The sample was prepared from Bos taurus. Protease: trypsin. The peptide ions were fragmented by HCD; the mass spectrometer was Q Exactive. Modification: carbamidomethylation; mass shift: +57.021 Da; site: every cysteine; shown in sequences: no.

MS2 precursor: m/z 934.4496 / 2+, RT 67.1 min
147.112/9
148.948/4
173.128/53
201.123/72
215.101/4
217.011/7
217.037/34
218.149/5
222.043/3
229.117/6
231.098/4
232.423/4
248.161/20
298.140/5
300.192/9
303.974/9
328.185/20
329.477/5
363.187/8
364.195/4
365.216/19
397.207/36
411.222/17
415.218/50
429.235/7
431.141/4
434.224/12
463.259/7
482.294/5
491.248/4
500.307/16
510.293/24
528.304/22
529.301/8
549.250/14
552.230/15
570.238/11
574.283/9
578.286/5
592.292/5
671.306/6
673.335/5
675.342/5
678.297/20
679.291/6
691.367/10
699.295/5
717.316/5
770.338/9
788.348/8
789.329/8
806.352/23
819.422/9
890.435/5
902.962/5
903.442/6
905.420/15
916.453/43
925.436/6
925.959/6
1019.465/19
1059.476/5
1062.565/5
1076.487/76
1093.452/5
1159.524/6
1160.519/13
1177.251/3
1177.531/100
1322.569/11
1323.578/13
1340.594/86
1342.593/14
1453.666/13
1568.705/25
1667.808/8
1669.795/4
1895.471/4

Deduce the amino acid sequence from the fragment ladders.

The 2+ precursor ion, m/z 934.4496, has neutral mass 1866.885 Da.

y series, reading in from the C-terminus, initial value water plus a proton (19.018):
y1 147.112: +128.094 = K
y2 248.161: +101.049 = T
y3 363.187: +115.026 = D
y4 434.224: +71.037 = A
y5 549.250: +115.026 = D
y6 678.297: +129.047 = E
y7 806.352: +128.055 = Q
y8 905.420: +99.068 = V
y9 1019.465: +114.045 = N
y10 1076.487: +57.022 = G
y11 1177.531: +101.044 = T
y12 1340.594: +163.063 = Y
y13 1453.666: +113.072 = L/I
y14 1568.705: +115.039 = D
From: last y ion; to: whole peptide (MH+); difference: 299.19 = an unassigned stretch

Reading the b ions from the N-terminus, with a proton (1.007) as the start:
b2 201.123: +200.116 = perhaps L/I + S, or T + V (order unknown)
b3 300.192: +99.069 = V
b4 415.218: +115.026 = D
b5 528.304: +113.086 = L/I
b6 691.367: +163.063 = Y

These steps get as far as <gap 200.116>VDLYTGNVQEDADTK, leaving the gaps open. L stands for leucine or isoleucine, which have the same mass.

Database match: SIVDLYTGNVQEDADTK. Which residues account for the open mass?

SI weighs 200.116, for the gap of 200.116.
The whole peptide comes to 1866.885 Da, against 1866.885 measured.

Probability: 99%
Peak assignments:
- 147.112: y1
- 173.128: a2
- 201.123: b2
- 215.101: VD internal
- 229.117: DL internal
- 248.161: y2
- 300.192: b3
- 328.185: IVD internal
- 363.187: y3
- 397.207: b4-H2O
- 415.218: b4
- 431.141: EDAD internal
- 434.224: y4
- 491.248: VDLY internal
- 500.307: a5
- 510.293: b5-H2O
- 528.304: b5
- 549.250: y5
- 678.297: y6
- 691.367: b6
- 788.348: y7-H2O
- 789.329: y7-NH3
- 806.352: y7
- 905.420: y8
- 925.436: precursor-H2O 2+
- 1019.465: y9
- 1076.487: y10
- 1159.524: y11-H2O
- 1160.519: y11-NH3
- 1177.531: y11
- 1323.578: y12-NH3
- 1340.594: y12
- 1453.666: y13
- 1568.705: y14